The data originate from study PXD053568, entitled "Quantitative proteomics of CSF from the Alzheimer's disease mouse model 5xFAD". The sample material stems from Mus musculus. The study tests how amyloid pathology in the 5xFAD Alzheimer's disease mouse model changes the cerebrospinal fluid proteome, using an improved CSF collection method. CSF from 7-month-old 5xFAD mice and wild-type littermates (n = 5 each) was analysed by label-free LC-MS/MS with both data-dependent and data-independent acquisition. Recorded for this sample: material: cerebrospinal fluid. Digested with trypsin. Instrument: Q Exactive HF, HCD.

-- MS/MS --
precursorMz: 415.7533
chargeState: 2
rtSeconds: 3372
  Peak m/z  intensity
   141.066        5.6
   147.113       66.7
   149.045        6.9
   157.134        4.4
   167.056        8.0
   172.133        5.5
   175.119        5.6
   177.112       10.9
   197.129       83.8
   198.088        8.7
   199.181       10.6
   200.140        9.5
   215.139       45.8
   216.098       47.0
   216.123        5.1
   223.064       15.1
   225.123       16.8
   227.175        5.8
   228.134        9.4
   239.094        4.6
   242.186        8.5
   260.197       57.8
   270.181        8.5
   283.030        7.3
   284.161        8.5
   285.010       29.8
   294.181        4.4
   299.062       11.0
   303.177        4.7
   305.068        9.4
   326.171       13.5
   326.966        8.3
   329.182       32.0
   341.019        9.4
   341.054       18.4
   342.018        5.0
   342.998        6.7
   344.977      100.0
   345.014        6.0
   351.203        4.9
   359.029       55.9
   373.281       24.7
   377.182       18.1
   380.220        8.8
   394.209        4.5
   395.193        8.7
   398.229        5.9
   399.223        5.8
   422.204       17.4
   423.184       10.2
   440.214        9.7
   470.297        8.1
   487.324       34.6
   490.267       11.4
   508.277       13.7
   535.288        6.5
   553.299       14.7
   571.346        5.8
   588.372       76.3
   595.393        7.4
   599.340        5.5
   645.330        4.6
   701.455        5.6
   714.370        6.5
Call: ELTNILK (very high)
PTMs: none
Formula: C37H67N9O12
Theoretical neutral mass: 829.4909 Da
Share of listed intensity explained: 38%
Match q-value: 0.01
Fragment annotation: 588.372 (y(5)), 147.113 (y(1)), 260.197 (y(2)), 215.139 (a(2)), 487.324 (y(4)), 329.182 (internal LTN), 373.281 (y(3)), 225.123 (b(2)-H2O), 553.299 (b(5)-H2O), 326.171 (b(3)-H2O), 440.214 (b(4)-H2O), 242.186 (y(2)-H2O), 470.297 (y(4)-NH3), 571.346 (y(5)-NH3), 701.455 (y(6))